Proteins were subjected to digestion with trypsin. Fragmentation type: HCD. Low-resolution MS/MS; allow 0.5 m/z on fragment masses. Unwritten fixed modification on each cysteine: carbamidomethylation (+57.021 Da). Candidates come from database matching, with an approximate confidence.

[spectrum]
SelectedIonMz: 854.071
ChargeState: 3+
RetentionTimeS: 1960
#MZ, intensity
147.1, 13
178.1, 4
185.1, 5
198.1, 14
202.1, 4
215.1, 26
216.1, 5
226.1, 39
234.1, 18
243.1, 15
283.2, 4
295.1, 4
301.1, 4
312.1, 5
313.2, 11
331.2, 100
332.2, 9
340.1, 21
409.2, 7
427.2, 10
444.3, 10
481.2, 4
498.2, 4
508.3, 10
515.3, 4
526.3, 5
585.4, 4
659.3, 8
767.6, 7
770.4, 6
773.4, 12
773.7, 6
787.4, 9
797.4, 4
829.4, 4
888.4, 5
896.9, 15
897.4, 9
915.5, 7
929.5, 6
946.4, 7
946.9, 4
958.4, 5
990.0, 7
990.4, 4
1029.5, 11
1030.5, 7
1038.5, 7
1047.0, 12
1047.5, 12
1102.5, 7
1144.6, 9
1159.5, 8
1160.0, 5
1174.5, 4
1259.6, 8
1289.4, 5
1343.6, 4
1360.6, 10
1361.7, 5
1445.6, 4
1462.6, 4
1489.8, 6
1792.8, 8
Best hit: LEPQNSVSSEETDDNKQNTLPSK, very high, 99%
Modified residues: none
Chemical formula: C104H170N30O45
Cleavages seen: 18 of 22
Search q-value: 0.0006
Residues the ladder does not order: L1-E2, S8-E10, N18-T19
What each peak is:
m/z 147.1: y_1
m/z 215.1: a_2
m/z 226.1: b_2-NH3 or b_4-H2O++
m/z 234.1: y_2
m/z 243.1: b_2
m/z 312.1: a_3
m/z 313.2: y_3-H2O
m/z 331.2: y_3
m/z 340.1: b_3
m/z 427.2: y_4-NH3
m/z 444.3: y_4
m/z 515.3: y_9++
m/z 659.3: y_6
m/z 770.4: y_7-NH3
m/z 773.4: y_21+++
m/z 787.4: y_7
m/z 896.9: y_16++
m/z 915.5: y_8
m/z 946.4: y_17++
m/z 990.0: y_18++
m/z 1029.5: y_9
m/z 1030.5: y_9 isotope
m/z 1047.5: y_19++
m/z 1144.6: y_10
m/z 1159.5: y_21++
m/z 1259.6: y_11
m/z 1343.6: y_12-NH3
m/z 1360.6: y_12
m/z 1361.7: y_12 isotope
m/z 1489.8: y_13
m/z 1792.8: y_16